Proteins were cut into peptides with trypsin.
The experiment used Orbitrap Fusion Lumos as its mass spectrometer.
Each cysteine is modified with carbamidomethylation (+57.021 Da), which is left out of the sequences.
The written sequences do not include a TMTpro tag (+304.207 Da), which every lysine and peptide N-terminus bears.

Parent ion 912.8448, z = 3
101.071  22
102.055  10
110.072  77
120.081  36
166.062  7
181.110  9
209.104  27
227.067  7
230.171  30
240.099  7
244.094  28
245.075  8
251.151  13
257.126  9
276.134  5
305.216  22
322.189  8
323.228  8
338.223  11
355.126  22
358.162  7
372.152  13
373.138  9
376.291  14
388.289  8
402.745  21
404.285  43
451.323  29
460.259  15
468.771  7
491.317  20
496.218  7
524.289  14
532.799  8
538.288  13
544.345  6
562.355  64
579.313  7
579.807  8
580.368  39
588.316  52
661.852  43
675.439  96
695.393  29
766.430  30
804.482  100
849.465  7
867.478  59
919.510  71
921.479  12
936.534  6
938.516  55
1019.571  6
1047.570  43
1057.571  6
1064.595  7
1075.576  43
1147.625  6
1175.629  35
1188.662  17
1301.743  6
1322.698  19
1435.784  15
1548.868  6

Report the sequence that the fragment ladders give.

Precursor (3+) at m/z 912.8448: neutral mass 2735.513 Da.

Take water plus a proton (19.018) as the start and read the y series from the C-terminus:
y1 451.323: +432.305 = K(+304.21)
y2 580.368: +129.045 = E
y3 695.393: +115.025 = D
y4 766.430: +71.037 = A
y5 867.478: +101.048 = T
y6 938.516: +71.038 = A
y7 1075.576: +137.060 = H
y8 1188.662: +113.086 = L/I
y9 1301.743: +113.081 = L/I
End of the y ladder to MH+: 1434.78 = a stretch of undetermined residues

b ions, from the N-terminus, starting at a proton (1.007):
b1 404.285: +403.278 = V with the terminal +304.21
b2 491.317: +87.032 = S
b3 562.355: +71.038 = A
b4 675.439: +113.084 = L/I
b5 804.482: +129.043 = E
b6 919.510: +115.028 = D
b7 1047.570: +128.060 = Q
b8 1175.629: +128.059 = Q
b9 1322.698: +147.069 = F
b10 1435.784: +113.086 = L/I
b11 1548.868: +113.084 = L/I

Result: VSALEDQQFLIIHATADEK, 2735.499 Da (calculated). The masses do not tell L from I, so that choice is not read from the ladders.

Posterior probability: 0.99
Fragment assignments: immonium Q = 101.071, immonium E = 102.055, immonium H = 110.072, immonium F = 120.081, internal HA-28 = 181.110, internal HA = 209.104, internal DQ = 244.094, internal IH = 251.151, internal QQ = 257.126, internal QF = 276.134, intact tag = 305.216, internal IHA = 322.189, internal EDQ-18 = 355.126, internal LED = 358.162, internal DQQ = 372.152, internal EDQ = 373.138, a1 = 376.291, b1 = 404.285, y1 = 451.323, b2 = 491.317, y7(2+) = 538.288, b3-18 = 544.345, b3 = 562.355, y2 = 580.368, b4 = 675.439, y3 = 695.393, y4 = 766.430, b5 = 804.482, y5-18 = 849.465, y5 = 867.478, b6 = 919.510, y6 = 938.516, a7 = 1019.571, b7 = 1047.570, y7-18 = 1057.571, y7 = 1075.576, b8 = 1175.629, y8 = 1188.662, y9 = 1301.743, b9 = 1322.698, b10 = 1435.784, b11 = 1548.868